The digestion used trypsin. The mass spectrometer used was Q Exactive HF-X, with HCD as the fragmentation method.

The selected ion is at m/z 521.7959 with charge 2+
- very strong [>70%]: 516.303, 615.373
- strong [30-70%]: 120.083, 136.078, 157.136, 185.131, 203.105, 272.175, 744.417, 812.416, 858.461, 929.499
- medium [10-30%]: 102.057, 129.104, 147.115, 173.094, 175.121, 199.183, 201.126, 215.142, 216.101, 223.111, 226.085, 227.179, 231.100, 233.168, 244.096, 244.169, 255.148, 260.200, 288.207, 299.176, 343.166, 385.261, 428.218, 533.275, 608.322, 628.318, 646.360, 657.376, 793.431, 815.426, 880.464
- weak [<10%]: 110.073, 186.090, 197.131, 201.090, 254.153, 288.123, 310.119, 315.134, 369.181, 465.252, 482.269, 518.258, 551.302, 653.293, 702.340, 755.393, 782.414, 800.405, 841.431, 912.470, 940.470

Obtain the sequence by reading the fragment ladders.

Precursor record: m/z 521.7959 | charge 2+ | neutral mass 1041.577 Da.

y series, C-terminal end first, starting from the mass of water plus a proton (19.018):
y1 175.121: +156.103 = R
y2 272.175: +97.054 = P
y3 385.261: +113.086 = L/I
y4 516.303: +131.042 = M
y5 615.373: +99.070 = V
y6 744.417: +129.044 = E
y7 858.461: +114.044 = N
y8 929.499: +71.038 = A
Subtracting the last y ion from MH+: 113.09 = L/I

Reading the b ions from the N-terminus, with a proton (1.007) as the start:
b2 185.131: +184.124 = tentatively A + L/I, order unknown
b3 299.176: +114.045 = N
b4 428.218: +129.042 = E

LANEVMIPR matches; calculated mass 1041.564 Da. The masses do not tell L from I, so that choice is not read from the ladders.

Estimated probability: 0.99
Fragment assignments: {"102.057": "immonium E", "157.136": "a2", "175.121": "y1", "185.131": "b2", "186.090": "int AN", "216.101": "int NE-CO", "226.085": "int NE-H2O", "244.096": "int NE", "255.148": "y2-NH3", "272.175": "y2", "299.176": "b3", "315.134": "int ANE", "343.166": "int NEV", "385.261": "y3", "428.218": "b4", "465.252": "y8(2+)", "516.303": "y4", "615.373": "y5", "744.417": "y6", "841.431": "y7-NH3", "858.461": "y7", "912.470": "y8-NH3", "929.499": "y8"}
Probable second peptide in the scan: TEGFGGFTAR/2 at m/z 521.76, with b2 231.100, b3 288.123, y5 551.302, y6 608.322, y7 755.393, y8 812.416